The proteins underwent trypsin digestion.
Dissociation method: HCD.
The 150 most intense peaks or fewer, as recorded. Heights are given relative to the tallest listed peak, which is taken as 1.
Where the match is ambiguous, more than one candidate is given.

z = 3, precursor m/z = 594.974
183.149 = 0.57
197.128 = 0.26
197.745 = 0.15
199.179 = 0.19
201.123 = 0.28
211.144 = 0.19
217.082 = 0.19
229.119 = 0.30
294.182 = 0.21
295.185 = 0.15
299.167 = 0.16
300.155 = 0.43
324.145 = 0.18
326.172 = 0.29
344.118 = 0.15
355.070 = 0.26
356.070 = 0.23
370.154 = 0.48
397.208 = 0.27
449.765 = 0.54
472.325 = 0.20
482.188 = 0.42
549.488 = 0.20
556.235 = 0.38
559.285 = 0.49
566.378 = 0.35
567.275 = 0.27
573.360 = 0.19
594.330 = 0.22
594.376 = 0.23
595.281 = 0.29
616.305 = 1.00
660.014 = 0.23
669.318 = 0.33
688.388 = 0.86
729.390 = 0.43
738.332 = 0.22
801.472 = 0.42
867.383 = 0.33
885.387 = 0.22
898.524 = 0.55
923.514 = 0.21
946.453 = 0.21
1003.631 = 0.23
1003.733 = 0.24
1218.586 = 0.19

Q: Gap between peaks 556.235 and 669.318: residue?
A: Taking the difference yields 113.083, in agreement with leucine or isoleucine (L/I), residue mass 113.084.

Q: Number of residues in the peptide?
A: It contains 15 residues.

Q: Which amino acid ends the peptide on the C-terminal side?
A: Residue: lysine (K).

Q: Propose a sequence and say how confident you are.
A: MTHWISEPLDALLEK
Conf.: firm

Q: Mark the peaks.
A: y5 at 573.360; y6 at 688.388; y7 at 801.472; y8 at 898.524; y8++ at 449.765; b3 at 370.154; b4 at 556.235; b5 at 669.318; b7 at 885.387; b6-H2O at 738.332; b7-H2O at 867.383; internal LDA at 300.155; internal PLD at 326.172; internal PLDA at 397.208

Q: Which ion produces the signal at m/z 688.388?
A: For m/z 688.388, the assignment is y6: the last 6 residues (DALLEK), charge 1+.

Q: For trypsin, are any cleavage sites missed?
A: No, none.

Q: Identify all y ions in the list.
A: y5, y6, y7 and y8.